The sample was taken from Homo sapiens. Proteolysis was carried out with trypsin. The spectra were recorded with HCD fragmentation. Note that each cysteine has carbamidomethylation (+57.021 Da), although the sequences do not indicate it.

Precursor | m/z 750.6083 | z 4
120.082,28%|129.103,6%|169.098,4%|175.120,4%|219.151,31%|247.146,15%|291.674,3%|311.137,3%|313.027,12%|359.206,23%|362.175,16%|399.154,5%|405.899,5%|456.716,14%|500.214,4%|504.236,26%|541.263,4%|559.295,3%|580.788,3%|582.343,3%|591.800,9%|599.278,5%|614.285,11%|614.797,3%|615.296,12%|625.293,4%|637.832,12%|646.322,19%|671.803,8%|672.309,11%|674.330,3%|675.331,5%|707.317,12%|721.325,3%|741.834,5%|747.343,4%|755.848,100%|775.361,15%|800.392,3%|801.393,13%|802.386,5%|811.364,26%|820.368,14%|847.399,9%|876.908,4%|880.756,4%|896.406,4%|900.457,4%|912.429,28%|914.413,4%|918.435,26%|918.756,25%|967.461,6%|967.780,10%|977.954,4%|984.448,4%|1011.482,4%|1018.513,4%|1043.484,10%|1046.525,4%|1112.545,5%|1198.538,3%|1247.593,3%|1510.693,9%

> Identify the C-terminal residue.
Arginine, R.

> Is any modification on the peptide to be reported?
The answer is no.

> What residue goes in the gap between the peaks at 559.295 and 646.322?
The residue mass of serine (S) is 87.032, which matches the gap of 87.027.

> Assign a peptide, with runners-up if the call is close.
VFDVNDKVENSLEPADDTVHESAEPSR (0.99)

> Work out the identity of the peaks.
175.120 y1 +R; 359.206 y3 +PS; 559.295 y5 +AE; 646.322 y6 +S; 775.361 y7 +E; 912.429 y8 +H; 456.716 y8++; 1011.482 y9 +V; 1112.545 y10 +T; 614.285 y11++ +D; 671.803 y12++ +D; 707.317 y13++ +A; 1510.693 y14 +P; 755.848 y14++; 504.236 y14+++; 820.368 y15++ +E; 876.908 y16++ +L; 918.435 y25+++; 967.461 y26+++ +F; 247.146 b2 +VF; 362.175 b3 +D; 1046.525 b9; 580.788 b10++ +N; 1247.593 b11 +S; 747.343 y14-NH3++; 811.364 y15-H2O++; 672.309 b6-H2O; 800.392 b7-H2O; 801.393 b7-NH3; 900.457 b8-NH3; 615.296 b11-H2O++; 219.151 a2; 169.098 int(PA); 399.154 int(PADD); 120.082 imm F

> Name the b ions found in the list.
b2, b3, b9, b10 and b11.

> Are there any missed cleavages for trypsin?
Yes; the enzyme missed 1, after K7.

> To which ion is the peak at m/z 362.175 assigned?
For m/z 362.175, the assignment is b3: the first 3 residues (VFD), charge 1+.

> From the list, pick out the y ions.
y1, y3, y5, y6, y7, y8, y9, y10, y11, y12, y13, y14, y15, y16, y25 and y26.